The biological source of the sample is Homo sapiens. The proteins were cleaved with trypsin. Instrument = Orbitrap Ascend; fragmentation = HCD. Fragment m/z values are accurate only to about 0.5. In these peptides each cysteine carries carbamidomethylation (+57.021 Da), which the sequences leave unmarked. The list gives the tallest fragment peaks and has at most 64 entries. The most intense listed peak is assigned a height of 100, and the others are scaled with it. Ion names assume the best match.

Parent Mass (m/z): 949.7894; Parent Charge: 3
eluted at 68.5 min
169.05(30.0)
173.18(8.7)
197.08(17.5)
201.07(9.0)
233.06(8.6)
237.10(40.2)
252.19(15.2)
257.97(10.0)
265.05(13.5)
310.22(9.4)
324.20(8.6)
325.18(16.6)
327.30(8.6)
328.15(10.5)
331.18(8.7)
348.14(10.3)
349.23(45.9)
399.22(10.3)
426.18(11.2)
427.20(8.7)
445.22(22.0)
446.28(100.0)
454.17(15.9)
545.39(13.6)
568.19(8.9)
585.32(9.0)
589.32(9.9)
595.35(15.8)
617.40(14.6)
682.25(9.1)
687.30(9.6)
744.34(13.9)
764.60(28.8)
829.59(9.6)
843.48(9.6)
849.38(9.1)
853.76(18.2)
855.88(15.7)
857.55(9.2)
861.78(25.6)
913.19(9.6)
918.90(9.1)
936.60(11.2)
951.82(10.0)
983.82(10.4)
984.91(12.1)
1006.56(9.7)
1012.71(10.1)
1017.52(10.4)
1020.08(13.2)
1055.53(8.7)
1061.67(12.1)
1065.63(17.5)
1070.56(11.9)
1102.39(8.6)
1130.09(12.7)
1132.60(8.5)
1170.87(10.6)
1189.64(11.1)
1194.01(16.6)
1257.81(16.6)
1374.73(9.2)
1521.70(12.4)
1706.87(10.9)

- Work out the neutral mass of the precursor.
  2846.346 Da, from (m/z − 1.00728) × 3.

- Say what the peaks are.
  252.19 → y2
349.23 → y3
446.28 → y4
545.39 → y5
1061.67 → y9
1189.64 → y10
595.35 → y10 2+
1706.87 → y14
1065.63 → y17 2+
1130.09 → y18 2+
1194.01 → y19 2+
861.78 → y21 3+
265.05 → b2
589.32 → b5
331.18 → y3-H2O
237.10 → a2
829.59 → y7 or y20 3+

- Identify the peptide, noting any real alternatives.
  TYPVQEYFLEDCIQMTHFVPPPK[Label:13C(6)15N(2)]
Posterior probability: 99%